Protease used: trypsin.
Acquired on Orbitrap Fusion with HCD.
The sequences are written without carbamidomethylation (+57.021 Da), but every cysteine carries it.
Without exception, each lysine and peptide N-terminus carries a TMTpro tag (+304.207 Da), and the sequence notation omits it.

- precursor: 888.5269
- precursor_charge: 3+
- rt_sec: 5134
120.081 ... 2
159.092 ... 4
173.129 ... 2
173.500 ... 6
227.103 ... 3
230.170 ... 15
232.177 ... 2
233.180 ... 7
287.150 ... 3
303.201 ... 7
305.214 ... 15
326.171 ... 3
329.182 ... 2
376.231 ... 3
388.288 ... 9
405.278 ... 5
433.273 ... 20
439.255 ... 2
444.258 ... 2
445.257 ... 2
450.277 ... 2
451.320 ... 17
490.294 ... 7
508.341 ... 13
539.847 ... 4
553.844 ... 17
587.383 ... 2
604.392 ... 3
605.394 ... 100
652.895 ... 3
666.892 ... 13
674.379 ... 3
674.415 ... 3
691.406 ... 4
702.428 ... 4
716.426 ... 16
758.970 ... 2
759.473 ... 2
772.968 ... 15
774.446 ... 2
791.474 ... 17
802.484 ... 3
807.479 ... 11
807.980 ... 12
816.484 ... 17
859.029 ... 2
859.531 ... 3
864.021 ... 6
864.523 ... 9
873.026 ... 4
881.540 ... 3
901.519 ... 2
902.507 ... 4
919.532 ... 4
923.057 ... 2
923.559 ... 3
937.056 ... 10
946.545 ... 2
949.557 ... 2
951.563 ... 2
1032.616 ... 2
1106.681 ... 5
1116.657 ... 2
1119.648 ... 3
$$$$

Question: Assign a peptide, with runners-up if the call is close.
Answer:
- QGPSKPEVLSIQWPGK, 99%

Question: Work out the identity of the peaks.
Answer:
159.092 → imm(W)
227.103 → PE internal
303.201 → y3^2+
305.214 → whole tag
326.171 → PEV internal
329.182 → SIQ internal
405.278 → a1
433.273 → b1
439.255 → PEVL internal
451.320 → y1
490.294 → b2
508.341 → y2
553.844 → b5^2+
587.383 → y3-18
605.394 → y3
666.892 → b7^2+
674.379 → b4
674.415 → GPSK internal
716.426 → b8^2+
772.968 → b9^2+
774.446 → y4-17
791.474 → y4
807.479 → b10-18^2+
807.980 → b10-18^2+ M+1
816.484 → b10^2+
864.021 → b11-18^2+
864.523 → b11-18^2+ M+1
873.026 → b11^2+
902.507 → y5-17
919.532 → y5
937.056 → b12^2+
1032.616 → y6
1106.681 → b5
1119.648 → y7

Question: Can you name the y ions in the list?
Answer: y1, y2, y3, y4, y5, y6 and y7.

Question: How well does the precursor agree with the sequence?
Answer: Expected m/z 888.5282; deviation -1.5 ppm.

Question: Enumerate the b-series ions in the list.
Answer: b1, b2, b4, b5, b7, b8, b9, b10, b11 and b12.